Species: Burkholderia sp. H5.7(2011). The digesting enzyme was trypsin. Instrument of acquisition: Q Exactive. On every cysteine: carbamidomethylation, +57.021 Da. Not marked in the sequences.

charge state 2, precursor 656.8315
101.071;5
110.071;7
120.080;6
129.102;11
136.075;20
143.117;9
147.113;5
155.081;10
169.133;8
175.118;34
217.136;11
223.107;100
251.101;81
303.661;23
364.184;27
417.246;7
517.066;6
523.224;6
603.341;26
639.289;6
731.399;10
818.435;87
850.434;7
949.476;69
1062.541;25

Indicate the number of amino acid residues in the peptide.
Its length is 11 residues.

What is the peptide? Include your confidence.
SYLMSQSVIER
Confidence in the match: 99%

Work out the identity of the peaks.
175.118 y(1) | 417.246 y(3) | 603.341 y(5) | 731.399 y(6) | 818.435 y(7) | 949.476 y(8) | 1062.541 y(9) | 251.101 b(2) | 364.184 b(3) | 223.107 a(2) | 101.071 immonium Q | 136.075 immonium Y

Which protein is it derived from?
DNA gyrase subunit B (gyrB, A0A1R1JB82, Burkholderia ubonensis), residues 610 to 620.

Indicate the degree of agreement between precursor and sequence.
Expected m/z 656.8319; deviation -0.6 ppm.

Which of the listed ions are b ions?
b2 and b3.